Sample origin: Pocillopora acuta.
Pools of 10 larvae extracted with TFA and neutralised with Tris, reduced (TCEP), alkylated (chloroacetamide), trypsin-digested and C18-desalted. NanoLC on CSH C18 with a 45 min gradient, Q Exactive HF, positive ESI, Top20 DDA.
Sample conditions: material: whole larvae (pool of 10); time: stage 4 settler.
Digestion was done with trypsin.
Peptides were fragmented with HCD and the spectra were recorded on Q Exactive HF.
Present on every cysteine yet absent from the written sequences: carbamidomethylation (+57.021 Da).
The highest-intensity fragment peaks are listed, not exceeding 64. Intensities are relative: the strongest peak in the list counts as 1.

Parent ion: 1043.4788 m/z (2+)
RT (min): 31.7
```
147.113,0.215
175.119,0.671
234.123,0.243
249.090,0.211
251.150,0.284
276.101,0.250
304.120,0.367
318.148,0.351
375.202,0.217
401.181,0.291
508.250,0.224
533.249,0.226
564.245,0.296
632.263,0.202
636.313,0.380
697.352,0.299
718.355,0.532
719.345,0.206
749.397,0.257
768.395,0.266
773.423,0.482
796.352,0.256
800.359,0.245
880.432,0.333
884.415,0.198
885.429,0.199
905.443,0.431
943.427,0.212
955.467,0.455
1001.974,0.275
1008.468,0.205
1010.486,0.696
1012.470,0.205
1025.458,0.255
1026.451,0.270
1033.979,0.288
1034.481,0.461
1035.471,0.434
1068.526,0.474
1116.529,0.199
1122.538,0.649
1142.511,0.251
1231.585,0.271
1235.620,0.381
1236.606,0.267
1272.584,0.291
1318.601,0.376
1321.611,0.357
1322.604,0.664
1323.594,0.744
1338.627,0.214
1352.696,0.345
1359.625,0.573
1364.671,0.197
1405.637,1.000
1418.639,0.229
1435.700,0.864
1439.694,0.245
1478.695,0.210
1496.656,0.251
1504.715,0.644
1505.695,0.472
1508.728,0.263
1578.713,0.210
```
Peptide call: AVM[+15.9949]TYVSSYYHAFTSSQK
Confidence: very strong, 99%
Modified residues: oxidation on M3; Mass error: -4.0 ppm; Backbone bonds with an ion: 9 of 17; Observed mass: 2084.943 Da
Ion assignments: 147.113 -> y1; 697.352 -> y6; 768.395 -> y7; 905.443 -> y8; 1068.526 -> y9; 1231.585 -> y10; 1405.637 -> y12; 1504.715 -> y13; 318.148 -> b3; 1318.601 -> b11; 533.249 -> y5-NH3; 401.181 -> b4-H2O; 564.245 -> b5-H2O; 1034.481 -> p-H2O^2
Further peaks fit a co-eluting peptide: M[+15.9949]QTNDDKINQMIQFADR, 2+, precursor 1042.48. Ions: 175.119 -> y1; 276.101 -> b2; 508.250 -> y4; 636.313 -> y5; 749.397 -> y6; 880.432 -> y7; 1122.538 -> y9; 1235.620 -> y10